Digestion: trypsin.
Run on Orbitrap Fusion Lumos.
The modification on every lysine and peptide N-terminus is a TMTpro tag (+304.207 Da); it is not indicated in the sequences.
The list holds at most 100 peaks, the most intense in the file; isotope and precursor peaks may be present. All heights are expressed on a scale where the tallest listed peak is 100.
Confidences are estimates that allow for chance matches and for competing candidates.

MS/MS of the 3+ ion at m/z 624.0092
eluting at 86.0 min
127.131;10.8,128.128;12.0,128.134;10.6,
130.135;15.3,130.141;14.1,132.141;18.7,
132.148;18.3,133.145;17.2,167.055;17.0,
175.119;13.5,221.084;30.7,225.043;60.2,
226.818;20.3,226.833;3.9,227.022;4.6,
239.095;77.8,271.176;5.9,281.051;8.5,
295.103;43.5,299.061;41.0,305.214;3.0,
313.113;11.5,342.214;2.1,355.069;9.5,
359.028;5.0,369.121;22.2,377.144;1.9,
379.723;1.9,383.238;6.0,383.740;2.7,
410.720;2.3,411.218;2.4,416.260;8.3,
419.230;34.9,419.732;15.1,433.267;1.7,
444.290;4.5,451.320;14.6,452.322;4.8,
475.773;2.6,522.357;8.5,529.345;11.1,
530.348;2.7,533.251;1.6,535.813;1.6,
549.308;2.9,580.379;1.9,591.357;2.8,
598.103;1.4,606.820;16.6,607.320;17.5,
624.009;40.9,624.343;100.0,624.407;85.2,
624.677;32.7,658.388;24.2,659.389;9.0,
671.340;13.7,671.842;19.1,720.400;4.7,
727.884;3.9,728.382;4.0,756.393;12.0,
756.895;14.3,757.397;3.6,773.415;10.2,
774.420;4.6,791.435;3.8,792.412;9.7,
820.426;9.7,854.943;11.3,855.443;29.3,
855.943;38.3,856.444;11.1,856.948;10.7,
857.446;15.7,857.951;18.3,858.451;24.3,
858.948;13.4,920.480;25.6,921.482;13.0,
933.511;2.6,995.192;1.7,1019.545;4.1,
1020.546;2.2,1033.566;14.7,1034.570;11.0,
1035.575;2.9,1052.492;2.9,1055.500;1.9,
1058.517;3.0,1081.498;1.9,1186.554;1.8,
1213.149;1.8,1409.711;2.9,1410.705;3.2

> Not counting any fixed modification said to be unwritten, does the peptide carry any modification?
No, none to report.

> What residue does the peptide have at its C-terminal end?
Arginine, i.e. R.

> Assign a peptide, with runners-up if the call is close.
RFNDIFDELGALR
P(correct): 0.99

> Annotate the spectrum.
m/z 624.009: parent(3+)
m/z 419.230: b4(2+)
m/z 920.480: y8
m/z 658.388: y6
m/z 671.842: b8(2+) isotope
m/z 132.141: tag reporter
m/z 132.148: tag reporter
m/z 607.320: b7(2+) isotope
m/z 133.145: tag reporter
m/z 606.820: b7(2+)
m/z 130.135: tag reporter
m/z 419.732: b4(2+) isotope
m/z 1033.566: y9
m/z 756.895: b10(2+) isotope
m/z 130.141: tag reporter
m/z 671.340: b8(2+)
m/z 175.119: y1
m/z 921.482: y8 isotope
m/z 128.128: tag reporter
m/z 756.393: b10(2+)
m/z 529.345: y5
m/z 1034.570: y9 isotope
m/z 127.131: tag reporter
m/z 128.134: tag reporter
m/z 773.415: y7
m/z 820.426: b4-NH3
m/z 659.389: y6 isotope
m/z 416.260: y4
m/z 271.176: y2-NH3
m/z 774.420: y7 isotope
m/z 728.382: b9(2+) isotope
m/z 727.884: b9(2+)
m/z 757.397: b10(2+) 2nd isotope
m/z 1410.705: y12 isotope
m/z 305.214: cleaved tag
m/z 1035.575: y9 2nd isotope
m/z 549.308: b6(2+)
m/z 1409.711: y12
m/z 591.357: b2-NH3
m/z 530.348: y5 isotope
m/z 933.511: b5-NH3
m/z 475.773: b5(2+)
m/z 411.218: b4-NH3(2+) isotope
m/z 410.720: b4-NH3(2+)
m/z 342.214: y3-NH3
m/z 377.144: FND internal

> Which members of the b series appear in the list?
b4, b5, b6, b7, b8, b9 and b10.

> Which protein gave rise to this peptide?
Uncharacterized protein (Bd2680, Q6MJT8), residues 1397 to 1409.

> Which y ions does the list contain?
y1, y4, y5, y6, y7, y8, y9 and y12.

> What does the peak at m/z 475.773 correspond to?
That peak, m/z 475.773, is b5(2+): the first 5 residues (RFNDI), charge 2+.